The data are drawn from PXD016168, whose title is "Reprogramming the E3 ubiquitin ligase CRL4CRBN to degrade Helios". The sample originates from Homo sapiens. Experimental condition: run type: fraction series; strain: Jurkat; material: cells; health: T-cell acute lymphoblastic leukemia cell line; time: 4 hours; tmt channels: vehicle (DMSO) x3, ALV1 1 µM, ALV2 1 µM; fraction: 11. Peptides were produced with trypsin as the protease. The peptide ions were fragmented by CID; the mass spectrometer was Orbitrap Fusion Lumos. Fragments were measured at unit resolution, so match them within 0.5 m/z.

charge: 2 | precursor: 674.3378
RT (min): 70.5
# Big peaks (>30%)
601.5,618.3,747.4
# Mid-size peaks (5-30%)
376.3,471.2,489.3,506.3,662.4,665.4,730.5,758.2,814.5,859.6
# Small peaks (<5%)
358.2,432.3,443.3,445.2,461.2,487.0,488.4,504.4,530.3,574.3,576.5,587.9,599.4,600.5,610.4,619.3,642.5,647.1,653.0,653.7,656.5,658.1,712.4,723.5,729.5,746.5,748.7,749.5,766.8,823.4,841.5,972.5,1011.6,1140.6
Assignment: (+42.01)-MDSLEEPQK(+229.16)
Probability: 0.99
PTMs: acetylation on the N-terminus and a TMT 6/10/11-plex tag on K9 | Elemental formula: C54[13C]4H95N12[15N]O21S | Mass error: +1.5 ppm | Explained intensity: 79% | Cleavages seen: 6 of 8 | Source protein: Activating transcription factor 7-interacting protein 1 (ATF7IP, Q6VMQ6) | Position in protein: 1-9 | Species: Homo sapiens | Residues the ladder does not order: D2-L4
Labelled peaks: b3-18 (358.2), b3 or y1 (376.3), b4-18 (471.2), b4 (489.3), y2 (504.4), y8(2+) (587.9), y3 (601.5), b5 (618.3), b5 13C (619.3), p-18(2+) (665.4), b6-18 (729.5), y4 (730.5), b6 (747.4), y5-18 (841.5), y5 (859.6), b8 (972.5)